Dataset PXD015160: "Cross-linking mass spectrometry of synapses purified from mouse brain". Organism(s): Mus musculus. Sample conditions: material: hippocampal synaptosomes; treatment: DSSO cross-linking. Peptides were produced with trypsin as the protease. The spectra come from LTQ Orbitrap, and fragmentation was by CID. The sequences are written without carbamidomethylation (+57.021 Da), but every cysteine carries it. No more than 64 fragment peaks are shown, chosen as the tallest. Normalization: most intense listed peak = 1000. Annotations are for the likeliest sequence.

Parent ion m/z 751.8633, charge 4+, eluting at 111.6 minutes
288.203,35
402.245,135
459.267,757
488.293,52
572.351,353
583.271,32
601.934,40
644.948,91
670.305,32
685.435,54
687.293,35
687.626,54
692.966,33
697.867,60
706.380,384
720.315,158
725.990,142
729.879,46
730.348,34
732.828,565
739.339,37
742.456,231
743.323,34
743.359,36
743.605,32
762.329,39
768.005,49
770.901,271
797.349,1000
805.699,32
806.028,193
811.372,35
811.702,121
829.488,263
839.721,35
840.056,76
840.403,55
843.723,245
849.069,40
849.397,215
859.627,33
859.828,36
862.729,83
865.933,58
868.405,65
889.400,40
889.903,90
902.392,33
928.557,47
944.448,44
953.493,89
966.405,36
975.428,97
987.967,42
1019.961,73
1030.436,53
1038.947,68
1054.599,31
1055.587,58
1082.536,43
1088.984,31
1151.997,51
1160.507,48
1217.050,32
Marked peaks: 288.203 is y2 +LR, 402.245 is y3 +N, 459.267 is y4 +G, 572.351 is y5 +I, 685.435 is y6 +I, 742.456 is y7 +G, 829.488 is y8 +S, 928.557 is y9 +V, 1038.947 is b17 2+, 692.966 is b17 3+, 725.990 is b18 3+ +V, 1160.507 is b20 2+ +SG, 1217.050 is b21 2+ +I, 811.702 is b21 3+, 849.397 is b22 3+ +I, 868.405 is b23 3+ +G, 966.405 is b16-NH3 2+, 1030.436 is b17-NH3 2+, 1151.997 is b20-NH3 2+
Peptide candidates:
1) RVTNDARENEM(+31.99)DENLEQVSGIIGNLR (0.35)
Precursor neutral mass: 3003.424 Da